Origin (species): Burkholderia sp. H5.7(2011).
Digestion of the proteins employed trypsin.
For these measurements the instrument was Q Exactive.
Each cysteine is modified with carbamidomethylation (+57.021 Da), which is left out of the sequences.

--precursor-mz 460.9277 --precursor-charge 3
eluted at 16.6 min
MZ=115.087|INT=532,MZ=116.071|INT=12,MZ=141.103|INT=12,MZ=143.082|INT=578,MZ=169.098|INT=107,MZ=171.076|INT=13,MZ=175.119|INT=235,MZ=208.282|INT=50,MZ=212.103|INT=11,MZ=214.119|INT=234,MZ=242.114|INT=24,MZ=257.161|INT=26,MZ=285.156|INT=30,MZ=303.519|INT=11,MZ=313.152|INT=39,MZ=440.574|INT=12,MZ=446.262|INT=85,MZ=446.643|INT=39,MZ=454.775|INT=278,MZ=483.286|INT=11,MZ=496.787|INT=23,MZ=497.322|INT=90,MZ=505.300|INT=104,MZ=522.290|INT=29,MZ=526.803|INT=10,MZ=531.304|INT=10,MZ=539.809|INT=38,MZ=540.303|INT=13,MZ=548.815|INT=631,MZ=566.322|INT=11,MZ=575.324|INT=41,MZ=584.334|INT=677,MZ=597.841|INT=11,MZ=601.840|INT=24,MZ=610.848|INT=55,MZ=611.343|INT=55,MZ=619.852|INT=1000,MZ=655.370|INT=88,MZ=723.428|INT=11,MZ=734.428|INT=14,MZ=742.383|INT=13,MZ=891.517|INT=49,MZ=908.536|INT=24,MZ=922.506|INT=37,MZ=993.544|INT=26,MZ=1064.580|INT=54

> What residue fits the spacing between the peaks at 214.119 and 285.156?
Gap: 71.037 | Match: alanine (A) | Residue mass: 71.037

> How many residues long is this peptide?
It has 14 residues.

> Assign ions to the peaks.
y1	175.119
y4	497.322
y8	908.536
y8++	454.775
y9++	505.300
y10++	548.815
y11++	584.334
y12++	619.852
y13++	655.370
b2	143.082
b3	214.119
b4	285.156
y6-NH3	723.428
y8-NH3	891.517
y8-NH3++	446.262
y9-NH3++	496.787
y10-H2O++	539.809
y10-NH3++	540.303
y11-H2O++	575.324
y12-H2O++	610.848
y12-NH3++	611.343
a2	115.087
a4	257.161
int PA-CO	141.103
int PA	169.098

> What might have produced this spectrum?
AAAASTPASRPPKR
Estimated confidence: 99%